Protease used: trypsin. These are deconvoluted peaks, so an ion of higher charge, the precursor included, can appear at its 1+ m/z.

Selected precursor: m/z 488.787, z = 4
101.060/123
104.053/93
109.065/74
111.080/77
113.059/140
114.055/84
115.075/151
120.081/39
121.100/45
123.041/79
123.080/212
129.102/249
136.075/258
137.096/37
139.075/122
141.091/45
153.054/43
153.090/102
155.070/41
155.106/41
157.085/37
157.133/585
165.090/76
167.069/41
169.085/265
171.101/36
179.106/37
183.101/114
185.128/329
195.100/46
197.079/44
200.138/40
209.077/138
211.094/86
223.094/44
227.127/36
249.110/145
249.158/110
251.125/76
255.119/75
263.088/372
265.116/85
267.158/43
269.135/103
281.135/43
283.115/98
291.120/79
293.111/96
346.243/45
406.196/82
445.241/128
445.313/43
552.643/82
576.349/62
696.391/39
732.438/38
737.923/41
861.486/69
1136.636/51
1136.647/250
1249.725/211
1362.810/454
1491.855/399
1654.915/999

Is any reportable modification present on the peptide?
Nope.

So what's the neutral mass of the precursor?
1951.119 Da, obtained as 4 × (m/z − 1.00728).

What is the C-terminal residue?
Lysine, i.e. K.

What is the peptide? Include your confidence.
IAIYELLFKEGVMVAKK, 99%

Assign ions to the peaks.
y3: 346.243
y4: 445.313
y5: 576.349
y7: 732.438
y8: 861.486
y10: 1136.647
y11: 1249.725
y12: 1362.810
y13: 1491.855
y14: 1654.915
b2: 185.128
y1-H2O: 129.102
y13-NH3++: 737.923
a2: 157.133
int(AK): 200.138
int(YE-CO): 265.116
int(YE): 293.111
int(IYE): 406.196
M immonium: 104.053
F immonium: 120.081
Y immonium: 136.075

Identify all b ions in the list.
b2.

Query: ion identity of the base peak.
For m/z 1654.915, the assignment is y14: the last 14 residues (YELLFKEGVMVAKK), charge 1+.

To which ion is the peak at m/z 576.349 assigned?
m/z 576.349 = y5; the last 5 residues (MVAKK), charge 1+.